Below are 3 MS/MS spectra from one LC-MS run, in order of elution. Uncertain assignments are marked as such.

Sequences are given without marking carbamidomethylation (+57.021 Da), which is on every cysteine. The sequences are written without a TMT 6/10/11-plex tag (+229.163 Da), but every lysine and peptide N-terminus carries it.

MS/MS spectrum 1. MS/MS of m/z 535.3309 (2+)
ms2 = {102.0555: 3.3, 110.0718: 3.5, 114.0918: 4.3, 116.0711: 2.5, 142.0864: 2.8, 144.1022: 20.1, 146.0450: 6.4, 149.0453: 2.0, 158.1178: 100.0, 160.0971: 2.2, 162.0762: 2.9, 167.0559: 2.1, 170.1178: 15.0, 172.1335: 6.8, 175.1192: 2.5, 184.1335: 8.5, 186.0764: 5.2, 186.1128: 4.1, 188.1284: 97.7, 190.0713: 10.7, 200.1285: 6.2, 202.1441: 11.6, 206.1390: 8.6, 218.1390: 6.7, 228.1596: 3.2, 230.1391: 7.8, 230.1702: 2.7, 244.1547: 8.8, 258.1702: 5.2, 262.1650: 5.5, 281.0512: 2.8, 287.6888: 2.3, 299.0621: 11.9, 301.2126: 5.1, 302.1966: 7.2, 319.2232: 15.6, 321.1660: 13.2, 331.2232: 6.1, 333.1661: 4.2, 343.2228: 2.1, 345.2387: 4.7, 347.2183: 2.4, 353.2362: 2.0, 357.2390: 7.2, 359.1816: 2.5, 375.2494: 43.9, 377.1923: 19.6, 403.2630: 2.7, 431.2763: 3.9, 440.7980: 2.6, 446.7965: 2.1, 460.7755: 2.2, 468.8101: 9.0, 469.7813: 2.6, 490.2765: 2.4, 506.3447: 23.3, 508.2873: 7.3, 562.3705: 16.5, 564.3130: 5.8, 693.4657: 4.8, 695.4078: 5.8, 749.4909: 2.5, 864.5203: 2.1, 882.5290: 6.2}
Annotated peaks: nothing assigned
Matches: not identified

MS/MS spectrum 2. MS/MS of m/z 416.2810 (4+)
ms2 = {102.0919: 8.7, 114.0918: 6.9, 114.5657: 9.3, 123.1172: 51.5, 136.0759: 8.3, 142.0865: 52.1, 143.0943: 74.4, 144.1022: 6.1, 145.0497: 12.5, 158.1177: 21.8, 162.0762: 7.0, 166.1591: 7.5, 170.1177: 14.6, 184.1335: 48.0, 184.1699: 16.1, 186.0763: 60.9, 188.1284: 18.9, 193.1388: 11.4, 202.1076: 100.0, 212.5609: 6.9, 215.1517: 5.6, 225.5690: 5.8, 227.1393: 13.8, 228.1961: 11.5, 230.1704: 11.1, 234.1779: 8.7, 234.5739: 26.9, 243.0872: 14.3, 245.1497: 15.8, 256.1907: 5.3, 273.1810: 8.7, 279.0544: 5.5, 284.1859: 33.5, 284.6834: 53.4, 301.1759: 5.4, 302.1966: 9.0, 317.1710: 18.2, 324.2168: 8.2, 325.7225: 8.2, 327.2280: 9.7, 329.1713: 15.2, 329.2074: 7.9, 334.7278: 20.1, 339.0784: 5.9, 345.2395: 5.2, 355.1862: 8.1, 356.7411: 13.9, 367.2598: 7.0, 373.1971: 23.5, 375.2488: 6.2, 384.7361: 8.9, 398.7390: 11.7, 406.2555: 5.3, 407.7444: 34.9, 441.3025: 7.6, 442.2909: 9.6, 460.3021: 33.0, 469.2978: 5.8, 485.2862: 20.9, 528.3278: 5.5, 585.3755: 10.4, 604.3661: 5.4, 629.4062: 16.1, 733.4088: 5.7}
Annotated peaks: nothing assigned
Matches: none found

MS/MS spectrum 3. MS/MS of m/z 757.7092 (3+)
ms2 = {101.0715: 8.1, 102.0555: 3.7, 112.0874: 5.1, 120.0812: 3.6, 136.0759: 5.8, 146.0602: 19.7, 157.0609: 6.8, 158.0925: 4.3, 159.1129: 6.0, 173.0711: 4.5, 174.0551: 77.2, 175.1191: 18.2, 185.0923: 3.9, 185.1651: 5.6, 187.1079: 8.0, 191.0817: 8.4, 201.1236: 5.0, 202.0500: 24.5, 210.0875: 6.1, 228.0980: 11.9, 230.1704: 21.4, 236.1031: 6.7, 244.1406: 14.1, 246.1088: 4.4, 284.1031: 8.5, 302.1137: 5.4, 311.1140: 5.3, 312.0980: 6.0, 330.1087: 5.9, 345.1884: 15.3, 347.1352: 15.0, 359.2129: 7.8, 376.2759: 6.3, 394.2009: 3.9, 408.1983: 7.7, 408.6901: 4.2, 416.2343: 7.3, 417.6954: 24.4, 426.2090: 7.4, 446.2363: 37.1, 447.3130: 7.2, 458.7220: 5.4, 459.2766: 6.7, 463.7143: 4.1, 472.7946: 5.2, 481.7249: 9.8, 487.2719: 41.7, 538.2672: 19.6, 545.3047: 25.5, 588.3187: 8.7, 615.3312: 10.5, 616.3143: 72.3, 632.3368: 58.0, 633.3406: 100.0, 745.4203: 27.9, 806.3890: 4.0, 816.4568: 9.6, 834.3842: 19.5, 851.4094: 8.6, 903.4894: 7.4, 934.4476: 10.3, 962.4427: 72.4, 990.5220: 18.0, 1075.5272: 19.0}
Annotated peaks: nothing assigned
Matches: unknown

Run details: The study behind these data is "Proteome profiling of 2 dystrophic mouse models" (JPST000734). Taxon: Mus musculus. Conditions of this sample: strain: C57BL/6 background; material: tibialis anterior muscle; health: mixed: healthy and Duchenne muscular dystrophy models; multiplexed genotypes: wild type, mdx, mdx52 (3 mice each); fraction: IEF fraction 45. Digestion protease: trypsin. Which instrument and fragmentation? Q Exactive and HCD.